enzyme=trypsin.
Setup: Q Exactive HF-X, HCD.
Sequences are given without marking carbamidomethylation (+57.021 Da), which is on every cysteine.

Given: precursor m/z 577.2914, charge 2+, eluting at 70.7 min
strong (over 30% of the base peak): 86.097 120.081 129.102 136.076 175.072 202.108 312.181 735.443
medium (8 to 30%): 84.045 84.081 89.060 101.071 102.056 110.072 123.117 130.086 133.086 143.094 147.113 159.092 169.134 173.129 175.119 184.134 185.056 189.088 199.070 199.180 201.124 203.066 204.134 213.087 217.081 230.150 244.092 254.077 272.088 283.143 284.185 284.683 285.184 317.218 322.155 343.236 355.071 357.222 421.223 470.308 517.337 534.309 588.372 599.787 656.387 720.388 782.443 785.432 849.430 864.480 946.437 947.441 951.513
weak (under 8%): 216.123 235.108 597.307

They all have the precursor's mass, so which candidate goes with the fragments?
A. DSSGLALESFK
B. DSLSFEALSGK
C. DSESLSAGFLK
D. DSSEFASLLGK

The answer is DSSEFASLLGK, option D.

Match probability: 99%
Ions assigned: F immonium at 120.081; L/I immonium at 86.097; y1-H2O at 129.102; a2 at 175.072; y7 at 735.443; y2 at 204.134; K-NH3 immonium at 84.081; b2 at 203.066; y6 at 588.372; b3-H2O at 272.088; y1 at 147.113; E immonium at 102.056; E-H2O immonium at 84.045; y3 at 317.218; y5 at 517.337; b2-H2O at 185.056; y8 at 864.480; y9 at 951.513; y1-NH3 at 130.086
Likely interfering peptide: TKLPVDQVEWLVM[Oxidation]R, charge 3, m/z 577.32; its peaks: y1 at 175.119; b2 at 230.150; y2 at 322.155; b3 at 343.236; y3 at 421.223; y4 at 534.309; y5 at 720.388; b7 at 782.443; y6 at 849.430